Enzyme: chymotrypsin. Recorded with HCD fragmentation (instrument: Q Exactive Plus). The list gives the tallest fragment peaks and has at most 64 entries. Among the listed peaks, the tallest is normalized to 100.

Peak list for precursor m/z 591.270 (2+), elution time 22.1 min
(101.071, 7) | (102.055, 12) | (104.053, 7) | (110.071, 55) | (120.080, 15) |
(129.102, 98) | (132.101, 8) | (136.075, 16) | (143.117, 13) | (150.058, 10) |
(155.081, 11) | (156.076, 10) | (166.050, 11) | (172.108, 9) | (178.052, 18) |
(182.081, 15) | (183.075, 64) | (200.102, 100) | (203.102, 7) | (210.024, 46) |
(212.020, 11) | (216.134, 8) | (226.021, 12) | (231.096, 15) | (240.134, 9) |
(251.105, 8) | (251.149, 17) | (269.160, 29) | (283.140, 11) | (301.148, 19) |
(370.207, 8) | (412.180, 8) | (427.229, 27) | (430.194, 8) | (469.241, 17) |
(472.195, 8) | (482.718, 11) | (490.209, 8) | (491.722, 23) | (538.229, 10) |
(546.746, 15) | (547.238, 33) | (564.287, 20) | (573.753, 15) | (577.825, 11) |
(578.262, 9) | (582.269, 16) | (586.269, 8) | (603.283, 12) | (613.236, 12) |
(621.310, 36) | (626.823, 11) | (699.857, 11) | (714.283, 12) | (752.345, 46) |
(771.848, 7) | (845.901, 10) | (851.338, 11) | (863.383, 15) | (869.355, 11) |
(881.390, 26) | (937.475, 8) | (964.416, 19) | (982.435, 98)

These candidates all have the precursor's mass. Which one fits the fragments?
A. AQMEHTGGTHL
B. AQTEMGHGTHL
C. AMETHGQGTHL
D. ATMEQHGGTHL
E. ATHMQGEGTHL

AQTEMGHGTHL, option B. b and y ions with a match: 7 for A, 13 for B, 4 for C, 5 for D and 4 for E.

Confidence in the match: almost certain
Explained peaks:
  200.102 b2
  982.435 y9
  183.075 b2-NH3
  110.071 immonium H
  752.345 y7
  621.310 y6
  547.238 y10-NH3++
  269.160 y2
  427.229 y4
  881.390 y8
  491.722 y9++
  564.287 y5
  301.148 b3
  251.149 y2-H2O
  582.269 prec-H2O++
  863.383 y8-H2O
  231.096 internal TE
  546.746 y10-H2O++
  102.055 immonium E
  482.718 y9-H2O++
  283.140 b3-H2O
  172.108 a2
  430.194 b4
  132.101 y1
  412.180 b4-H2O
  370.207 y3
  104.053 immonium M
  203.102 internal TE-CO
  101.071 immonium Q